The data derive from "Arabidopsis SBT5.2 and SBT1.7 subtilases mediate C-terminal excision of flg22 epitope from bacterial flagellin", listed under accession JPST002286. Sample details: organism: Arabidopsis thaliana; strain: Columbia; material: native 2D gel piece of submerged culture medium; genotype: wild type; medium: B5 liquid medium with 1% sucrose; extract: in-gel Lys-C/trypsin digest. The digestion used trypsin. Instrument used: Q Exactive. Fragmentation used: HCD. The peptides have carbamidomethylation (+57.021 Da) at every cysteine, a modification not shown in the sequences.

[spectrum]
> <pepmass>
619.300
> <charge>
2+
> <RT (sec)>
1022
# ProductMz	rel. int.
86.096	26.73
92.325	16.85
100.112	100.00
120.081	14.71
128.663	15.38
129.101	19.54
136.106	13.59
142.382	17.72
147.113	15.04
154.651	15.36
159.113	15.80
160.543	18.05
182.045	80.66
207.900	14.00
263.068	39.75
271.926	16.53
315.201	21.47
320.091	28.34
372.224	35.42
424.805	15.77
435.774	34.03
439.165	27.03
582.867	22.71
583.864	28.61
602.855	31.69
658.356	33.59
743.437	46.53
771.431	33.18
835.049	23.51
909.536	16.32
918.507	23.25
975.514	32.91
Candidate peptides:
1. DM[Oxidation]GFINTAGPAK: 0.99
Molecular formula: C53H84N14O18S
Calculated mass: 1236.5809 Da
Intensity explained: 36%
Bond coverage: 7 of 11
Source protein: Probable pectinesterase/pectinesterase inhibitor 46 (PME46, Q9FF78)
Residues the ladder does not order: D1-M2, N6-A8, P10-A11
Peaks accounted for: {"Imm-L/I": 86.096, "Imm-F": 120.081, "y1-H2O+": 129.101, "y1+": 147.113, "b2+": 263.068, "y3+": 315.201, "b3+": 320.091, "y4+": 372.224, "y7+": 658.356, "y8+": 771.431, "y9+": 918.507, "y10+": 975.514}